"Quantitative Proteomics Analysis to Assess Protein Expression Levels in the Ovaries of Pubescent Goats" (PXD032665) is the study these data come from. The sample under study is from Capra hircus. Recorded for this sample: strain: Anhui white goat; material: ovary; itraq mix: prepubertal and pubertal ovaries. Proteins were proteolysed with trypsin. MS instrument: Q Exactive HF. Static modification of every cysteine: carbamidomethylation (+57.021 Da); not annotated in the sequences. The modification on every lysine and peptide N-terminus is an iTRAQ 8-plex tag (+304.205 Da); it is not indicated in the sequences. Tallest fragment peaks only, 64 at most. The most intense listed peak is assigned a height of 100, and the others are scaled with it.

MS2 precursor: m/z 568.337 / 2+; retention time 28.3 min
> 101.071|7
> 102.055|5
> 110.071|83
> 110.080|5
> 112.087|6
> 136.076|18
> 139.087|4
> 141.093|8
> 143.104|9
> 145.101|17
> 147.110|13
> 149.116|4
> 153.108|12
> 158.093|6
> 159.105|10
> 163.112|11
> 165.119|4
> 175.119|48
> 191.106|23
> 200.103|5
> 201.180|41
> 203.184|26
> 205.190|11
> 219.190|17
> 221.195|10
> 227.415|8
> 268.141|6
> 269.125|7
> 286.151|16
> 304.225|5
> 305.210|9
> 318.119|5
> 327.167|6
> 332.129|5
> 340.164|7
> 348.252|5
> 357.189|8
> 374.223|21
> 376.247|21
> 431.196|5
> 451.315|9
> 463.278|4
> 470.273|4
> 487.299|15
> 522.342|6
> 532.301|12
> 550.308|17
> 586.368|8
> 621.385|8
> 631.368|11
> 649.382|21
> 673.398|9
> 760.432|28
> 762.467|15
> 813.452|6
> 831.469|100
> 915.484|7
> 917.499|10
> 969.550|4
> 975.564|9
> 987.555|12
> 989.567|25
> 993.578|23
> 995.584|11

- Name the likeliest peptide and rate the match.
  1) ASSVLAQR [confident]

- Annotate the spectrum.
  175.119: y1, 760.432: y7, 376.247: b1, 649.382: b4, 550.308: b3, 286.151: y2-17, 762.467: b5, 487.299: y4, 532.301: b3-18, 631.368: b4-18, 673.398: y6, 586.368: y5, 621.385: a4, 357.189: y3-17, 101.071: Q immonium, 112.087: R-17 immonium, 158.093: y1-17, 348.252: a1, 470.273: y4-17, 463.278: b2

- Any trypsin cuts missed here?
  None.

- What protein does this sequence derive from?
  EI24 autophagy associated transmembrane protein (EI24, A0A452FE21), residues 45 to 52 (shared; other genes: 1).

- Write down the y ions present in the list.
  y1, y4, y5, y6 and y7.

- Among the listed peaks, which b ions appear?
  b1, b2, b3, b4 and b5.